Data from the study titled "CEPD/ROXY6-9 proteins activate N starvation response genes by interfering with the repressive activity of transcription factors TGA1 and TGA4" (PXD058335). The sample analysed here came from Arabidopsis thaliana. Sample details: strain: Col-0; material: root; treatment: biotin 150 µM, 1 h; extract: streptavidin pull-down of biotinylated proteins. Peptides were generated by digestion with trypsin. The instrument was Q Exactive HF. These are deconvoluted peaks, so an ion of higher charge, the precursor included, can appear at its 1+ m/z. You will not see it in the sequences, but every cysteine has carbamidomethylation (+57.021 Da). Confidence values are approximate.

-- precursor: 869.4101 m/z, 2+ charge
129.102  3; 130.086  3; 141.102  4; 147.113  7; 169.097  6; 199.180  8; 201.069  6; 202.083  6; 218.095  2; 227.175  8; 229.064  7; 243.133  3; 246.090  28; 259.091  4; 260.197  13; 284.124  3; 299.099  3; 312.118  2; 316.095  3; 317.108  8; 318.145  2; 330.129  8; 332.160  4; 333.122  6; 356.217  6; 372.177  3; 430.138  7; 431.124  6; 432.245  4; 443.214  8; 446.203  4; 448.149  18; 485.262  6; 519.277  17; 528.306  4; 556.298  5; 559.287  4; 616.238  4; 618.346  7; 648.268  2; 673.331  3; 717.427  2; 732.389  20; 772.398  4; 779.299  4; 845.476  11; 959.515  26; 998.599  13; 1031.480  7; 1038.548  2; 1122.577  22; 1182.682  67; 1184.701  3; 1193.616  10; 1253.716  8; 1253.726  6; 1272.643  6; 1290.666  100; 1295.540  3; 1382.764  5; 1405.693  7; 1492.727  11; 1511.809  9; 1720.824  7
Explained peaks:
y1	147.11
y2	260.20
y4	432.25
y5	519.28
y6	618.35
y7	732.39
y8	845.48
y9	959.52
y10	1122.58
y11	1193.62
y12	1290.67
y13	1405.69
y14	1492.73
b2	246.09
b3	333.12
b4	448.15
b6	616.24
b7	779.30
y1-H2O	129.10
y1-NH3	130.09
b2-NH3	229.06
b3-NH3	316.10
b4-H2O	430.14
b4-NH3	431.12
a2	218.10
internal PA-CO	141.10
internal PA	169.10
internal NS	202.08
internal DPA	284.12
internal NSD-H2O	299.10
internal NSD	317.11
internal PAY	332.16
internal PAYN	446.20
internal PAYNI	559.29
internal PAYNIN	673.33
Possible sequences: {"MNSDPAYNINVSGDIK": "secure"}
PTMs: none
Bonds covered: 13 of 15
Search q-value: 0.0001
Neutral mass: 1736.806 Da
Residues the ladder does not order: M1-N2, G13-D14